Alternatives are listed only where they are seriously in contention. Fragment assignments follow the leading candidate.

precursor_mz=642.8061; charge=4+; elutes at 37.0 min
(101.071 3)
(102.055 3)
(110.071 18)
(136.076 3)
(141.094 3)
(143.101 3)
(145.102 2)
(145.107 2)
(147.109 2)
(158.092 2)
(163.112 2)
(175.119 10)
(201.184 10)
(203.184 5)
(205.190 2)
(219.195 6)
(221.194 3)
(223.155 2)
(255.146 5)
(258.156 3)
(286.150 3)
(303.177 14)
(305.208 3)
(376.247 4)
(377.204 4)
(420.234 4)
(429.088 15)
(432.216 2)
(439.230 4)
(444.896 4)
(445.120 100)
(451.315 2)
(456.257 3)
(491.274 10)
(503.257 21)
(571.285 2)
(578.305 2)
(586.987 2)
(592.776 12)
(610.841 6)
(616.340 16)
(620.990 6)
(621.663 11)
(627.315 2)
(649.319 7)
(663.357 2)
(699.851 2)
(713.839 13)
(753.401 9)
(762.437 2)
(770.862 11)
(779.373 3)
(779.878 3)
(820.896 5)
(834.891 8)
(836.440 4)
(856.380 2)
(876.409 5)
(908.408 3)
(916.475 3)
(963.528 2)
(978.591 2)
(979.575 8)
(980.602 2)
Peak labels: 175.119 is y1+; 303.177 is y2+; 432.216 is y3+; 503.257 is y4+; 616.340 is y5+; 753.401 is y6+; 377.204 is y6++; 376.247 is b1+; 491.274 is b2+; 578.305 is b3+; 592.776 is b8++; 649.319 is b9++; 713.839 is b10++; 770.862 is b11++; 834.891 is b12++; 908.408 is b13++; 158.092 is y1-NH3+; 286.150 is y2-NH3+; 836.440 is y7-CH4SO+; 101.071 is imm. Q; 102.055 is imm. E; 110.071 is imm. H; 136.076 is imm. Y; 305.208 is intact tag
Candidates, best first:
- (itraq8)-ADSYDRGDLENQM(ox)HIAEQR (confidence 99%)
Mods: an iTRAQ 8-plex tag on the N-terminus and oxidation on M13; Molecular formula: C98[13C]7H166N33[15N]O39S; Monoisotopic mass: 2567.1977 Da; Intensity explained: 42%; Backbone bonds with an ion: 14 of 18; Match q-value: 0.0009; From protein: E3 ubiquitin-protein ligase ARIH2 (Arih2, A0A8I6A0Y1); Neutral mass: 2567.195 Da; Stretches of unproven order: Y4-D8

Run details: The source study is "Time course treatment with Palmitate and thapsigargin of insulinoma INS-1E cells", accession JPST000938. The sample under study is from Rattus rattus. Recorded for this sample: material: INS-1E insulinoma cells; strain: INS-1E. The enzyme used for digestion was trypsin. Mass spectrometer LTQ Orbitrap Velos, fragmentation HCD.